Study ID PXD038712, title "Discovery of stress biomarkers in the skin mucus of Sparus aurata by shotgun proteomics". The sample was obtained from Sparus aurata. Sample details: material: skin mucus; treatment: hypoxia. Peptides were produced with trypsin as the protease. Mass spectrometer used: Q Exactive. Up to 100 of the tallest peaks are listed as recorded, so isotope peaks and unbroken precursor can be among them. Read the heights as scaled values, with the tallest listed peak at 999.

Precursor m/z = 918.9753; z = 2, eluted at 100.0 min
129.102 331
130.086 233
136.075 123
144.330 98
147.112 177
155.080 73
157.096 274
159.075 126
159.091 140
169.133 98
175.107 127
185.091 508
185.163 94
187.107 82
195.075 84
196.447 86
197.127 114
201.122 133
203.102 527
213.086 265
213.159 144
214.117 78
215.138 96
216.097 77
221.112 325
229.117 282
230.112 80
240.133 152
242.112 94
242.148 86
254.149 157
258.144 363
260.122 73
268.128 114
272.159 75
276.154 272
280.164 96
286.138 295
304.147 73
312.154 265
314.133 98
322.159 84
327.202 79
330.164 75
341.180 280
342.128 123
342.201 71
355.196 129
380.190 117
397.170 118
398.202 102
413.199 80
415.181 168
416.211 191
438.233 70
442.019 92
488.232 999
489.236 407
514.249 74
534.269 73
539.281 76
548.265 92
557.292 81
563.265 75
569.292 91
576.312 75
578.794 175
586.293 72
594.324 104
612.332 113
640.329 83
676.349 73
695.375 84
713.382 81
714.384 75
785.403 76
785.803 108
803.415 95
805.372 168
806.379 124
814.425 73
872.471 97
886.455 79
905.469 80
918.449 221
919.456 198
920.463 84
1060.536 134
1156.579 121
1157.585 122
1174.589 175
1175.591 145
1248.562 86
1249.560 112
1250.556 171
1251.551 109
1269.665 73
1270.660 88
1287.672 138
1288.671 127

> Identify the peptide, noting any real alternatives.
GVTTGPVTTSTTAIVETTT - very strong

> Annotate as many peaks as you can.
a_2 129.102
b_2 157.096
y_2-18 203.102
y_2 221.112
b_3-18 240.133
int TTG-18 242.112
int GPV 254.149
b_3 258.144
int TTG 260.122
y_3-18 304.147
int VET-18 312.154
y_3 322.159
int VET 330.164
b_4-18 341.180
int IVE 342.201
int TGPV 355.196
b_5-18 398.202
b_5 416.211
b_7-18 594.324
b_7 612.332
b_8-18 695.375
b_8 713.382
b_8 13C 714.384
b_9 814.425
b_13-18 1156.579
b_13-18 13C 1157.585
b_13 1174.589
b_13 13C 1175.591
b_14-18 1269.665
b_14-18 13C 1270.660
b_14 1287.672
b_14 13C 1288.671

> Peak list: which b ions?
b2, b3, b5, b7, b8, b9, b13 and b14.

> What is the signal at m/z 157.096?
Ion b_2 is the peak at m/z 157.096: the first 2 residues (GV), charge 1+.